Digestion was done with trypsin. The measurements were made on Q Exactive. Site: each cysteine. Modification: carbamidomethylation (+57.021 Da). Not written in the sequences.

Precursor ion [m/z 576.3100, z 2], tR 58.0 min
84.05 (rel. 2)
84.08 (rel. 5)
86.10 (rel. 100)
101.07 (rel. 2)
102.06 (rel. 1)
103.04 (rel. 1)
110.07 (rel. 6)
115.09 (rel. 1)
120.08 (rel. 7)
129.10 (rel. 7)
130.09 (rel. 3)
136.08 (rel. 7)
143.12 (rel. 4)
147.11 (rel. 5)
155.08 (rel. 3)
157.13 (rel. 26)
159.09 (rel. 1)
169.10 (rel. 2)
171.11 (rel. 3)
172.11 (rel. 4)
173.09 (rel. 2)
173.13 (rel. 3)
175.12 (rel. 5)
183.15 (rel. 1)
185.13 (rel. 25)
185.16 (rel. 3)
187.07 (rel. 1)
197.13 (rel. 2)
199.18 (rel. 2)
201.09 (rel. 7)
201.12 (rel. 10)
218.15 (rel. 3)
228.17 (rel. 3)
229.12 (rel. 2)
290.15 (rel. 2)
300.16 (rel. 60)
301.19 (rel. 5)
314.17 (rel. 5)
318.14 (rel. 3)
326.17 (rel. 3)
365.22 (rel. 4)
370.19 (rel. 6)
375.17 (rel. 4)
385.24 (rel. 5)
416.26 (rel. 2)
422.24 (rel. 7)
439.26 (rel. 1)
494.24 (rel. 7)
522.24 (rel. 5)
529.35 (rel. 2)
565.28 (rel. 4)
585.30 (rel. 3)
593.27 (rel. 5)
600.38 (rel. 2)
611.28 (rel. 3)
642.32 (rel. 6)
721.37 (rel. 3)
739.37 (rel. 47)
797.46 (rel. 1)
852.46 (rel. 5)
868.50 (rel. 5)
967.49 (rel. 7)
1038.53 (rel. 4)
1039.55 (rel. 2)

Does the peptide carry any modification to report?
No, there is none to report.

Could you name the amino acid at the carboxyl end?
The residue is lysine (K).

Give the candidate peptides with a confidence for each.
LADLPGYGFAK, probability 0.99

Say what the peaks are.
ion	m/z
y1	147.11
y2	218.15
y3	365.22
y4	422.24
y5	585.30
y6	642.32
y7	739.37
y7++	370.19
y8	852.46
y9	967.49
y10	1038.53
b2	185.13
b3	300.16
y1-H2O	129.10
y1-NH3	130.09
y2-NH3	201.12
a2	157.13
PG internal	155.08
AD internal	187.07
DL internal	229.12
PGY internal	318.14
DLP internal	326.17
PGYG internal	375.17
PGYGF internal	522.24
PGYGFA internal	593.27
imm. K-NH3	84.08
imm. L/I	86.10
imm. F	120.08
imm. Y	136.08